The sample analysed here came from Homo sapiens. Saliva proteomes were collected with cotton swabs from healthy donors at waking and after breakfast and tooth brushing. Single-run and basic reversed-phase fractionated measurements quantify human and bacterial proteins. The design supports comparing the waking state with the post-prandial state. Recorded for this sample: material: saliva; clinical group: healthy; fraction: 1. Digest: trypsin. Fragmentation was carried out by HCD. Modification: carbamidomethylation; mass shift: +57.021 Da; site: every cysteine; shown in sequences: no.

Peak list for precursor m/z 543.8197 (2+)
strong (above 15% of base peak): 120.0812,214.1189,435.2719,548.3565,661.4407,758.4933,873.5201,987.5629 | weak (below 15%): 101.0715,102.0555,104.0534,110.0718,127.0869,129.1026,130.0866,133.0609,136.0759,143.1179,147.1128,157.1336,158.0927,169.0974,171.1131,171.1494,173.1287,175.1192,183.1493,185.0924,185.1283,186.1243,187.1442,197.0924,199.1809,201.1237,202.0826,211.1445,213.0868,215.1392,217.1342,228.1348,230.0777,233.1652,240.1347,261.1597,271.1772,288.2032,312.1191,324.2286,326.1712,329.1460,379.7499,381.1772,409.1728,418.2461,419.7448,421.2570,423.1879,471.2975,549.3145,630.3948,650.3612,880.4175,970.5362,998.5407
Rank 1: VNDPLIFIR 99%
Explained intensity: 76%; Cleavages seen: 8 of 8; Protein: SOSS complex subunit B2 (NABP1, Q96AH0); Order not fixed by the main ion series: none
Annotation: 175.1192 -> y1 +R, 288.2032 -> y2 +I, 435.2719 -> y3 +F, 548.3565 -> y4 +I, 661.4407 -> y5 +L, 758.4933 -> y6 +P, 379.7499 -> y6++, 873.5201 -> y7 +D, 987.5629 -> y8 +N, 214.1189 -> b2 +VN, 329.1460 -> b3 +D, 158.0927 -> y1-NH3, 271.1772 -> y2-NH3, 418.2461 -> y3-NH3, 970.5362 -> y8-NH3, 197.0924 -> b2-NH3, 312.1191 -> b3-NH3, 409.1728 -> b4-NH3, 186.1243 -> a2, 183.1493 -> int. PL-CO, 185.0924 -> int. DP-CO, 202.0826 -> int. ND-CO, 211.1445 -> int. PL, 213.0868 -> int. DP, 230.0777 -> int. ND, 233.1652 -> int. IF-CO, 261.1597 -> int. IF, 324.2286 -> int. PLI, 326.1712 -> int. DPL, 471.2975 -> int. PLIF, 120.0812 -> Imm-F